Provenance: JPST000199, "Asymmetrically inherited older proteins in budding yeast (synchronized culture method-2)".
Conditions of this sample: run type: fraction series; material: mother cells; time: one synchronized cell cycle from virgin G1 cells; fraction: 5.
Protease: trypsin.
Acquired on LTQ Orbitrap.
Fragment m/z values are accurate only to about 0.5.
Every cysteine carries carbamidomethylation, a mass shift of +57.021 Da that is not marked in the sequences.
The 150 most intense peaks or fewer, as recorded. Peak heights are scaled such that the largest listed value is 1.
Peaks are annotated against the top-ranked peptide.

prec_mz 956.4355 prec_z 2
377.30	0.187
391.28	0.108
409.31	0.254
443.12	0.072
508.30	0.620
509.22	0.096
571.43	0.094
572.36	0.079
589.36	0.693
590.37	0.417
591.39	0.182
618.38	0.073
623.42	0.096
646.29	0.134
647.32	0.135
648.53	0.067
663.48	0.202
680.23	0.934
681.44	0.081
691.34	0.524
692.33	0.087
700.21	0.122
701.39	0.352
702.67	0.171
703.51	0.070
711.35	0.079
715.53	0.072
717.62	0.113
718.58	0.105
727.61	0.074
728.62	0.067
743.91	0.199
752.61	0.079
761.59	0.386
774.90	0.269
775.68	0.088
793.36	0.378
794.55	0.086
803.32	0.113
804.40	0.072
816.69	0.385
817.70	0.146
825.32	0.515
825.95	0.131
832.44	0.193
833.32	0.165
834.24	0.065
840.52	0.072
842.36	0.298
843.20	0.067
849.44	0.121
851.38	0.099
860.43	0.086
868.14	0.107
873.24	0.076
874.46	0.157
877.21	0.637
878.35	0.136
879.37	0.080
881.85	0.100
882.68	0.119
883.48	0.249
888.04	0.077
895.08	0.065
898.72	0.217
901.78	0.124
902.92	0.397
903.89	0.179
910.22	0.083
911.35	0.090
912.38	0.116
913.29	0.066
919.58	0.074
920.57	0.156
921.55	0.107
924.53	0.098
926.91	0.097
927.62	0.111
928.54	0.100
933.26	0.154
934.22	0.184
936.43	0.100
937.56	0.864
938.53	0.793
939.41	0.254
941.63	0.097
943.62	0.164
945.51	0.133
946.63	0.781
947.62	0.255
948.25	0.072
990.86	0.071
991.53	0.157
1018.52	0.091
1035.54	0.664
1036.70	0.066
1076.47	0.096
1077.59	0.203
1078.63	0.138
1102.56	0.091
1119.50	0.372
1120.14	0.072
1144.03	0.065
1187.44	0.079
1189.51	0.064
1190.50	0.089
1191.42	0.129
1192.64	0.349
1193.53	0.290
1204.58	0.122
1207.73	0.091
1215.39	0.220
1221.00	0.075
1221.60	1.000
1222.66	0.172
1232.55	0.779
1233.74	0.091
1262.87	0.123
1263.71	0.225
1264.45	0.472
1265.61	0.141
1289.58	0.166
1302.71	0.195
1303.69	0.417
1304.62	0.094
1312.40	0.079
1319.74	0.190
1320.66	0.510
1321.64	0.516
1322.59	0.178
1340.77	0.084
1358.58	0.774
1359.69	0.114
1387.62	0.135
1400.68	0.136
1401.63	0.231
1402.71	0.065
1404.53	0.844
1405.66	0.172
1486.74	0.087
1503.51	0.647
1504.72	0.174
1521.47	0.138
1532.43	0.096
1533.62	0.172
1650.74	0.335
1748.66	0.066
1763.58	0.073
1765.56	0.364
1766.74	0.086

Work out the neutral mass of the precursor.
1910.856 Da, calculated as (m/z − 1.00728) × 2.

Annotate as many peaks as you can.
409.31 = y3, 508.30 = y4, 623.42 = y5, 680.23 = y6, 793.36 = y7, 1035.54 = y9, 1221.60 = y10, 1358.58 = y11, 761.59 = y12++, 1650.74 = y13, 391.28 = b3, 691.34 = b5, 877.21 = b6, 991.53 = b7, 1119.50 = b8, 1232.55 = b9, 1289.58 = b10, 1404.53 = b11, 1503.51 = b12, 1765.56 = b14, 860.43 = b6-NH3, 1387.62 = b11-NH3, 1748.66 = b14-NH3, 849.44 = a6, 825.95 = y13++ or b13++, 1204.58 = y10-NH3 or a9, 509.22 = y4 iso1, 692.33 = b5 iso1, 794.55 = y7 iso1, 878.35 = b6 iso1, 1036.70 = y9 iso1, 1222.66 = y10 iso1, 1233.74 = b9 iso1, 1359.69 = y11 iso1, 1405.66 = b11 iso1, 1766.74 = b14 iso1

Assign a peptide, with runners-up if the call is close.
FNEYHWNQIGDVFDK
Match confidence: 0.99

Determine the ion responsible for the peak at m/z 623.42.
The ion y5 gives the peak at m/z 623.42; it corresponds to the last 5 residues (DVFDK), charge 1+.

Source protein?
ADP-ribosylation factor guanine nucleotide-exchange factor SEC7 (SEC7, P11075), residues 1675 to 1689.

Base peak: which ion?
Assignment for m/z 1221.60: y10, i.e. the last 10 residues (WNQIGDVFDK), charge 1+.

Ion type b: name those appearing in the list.
b3, b5, b6, b7, b8, b9, b10, b11, b12 and b14.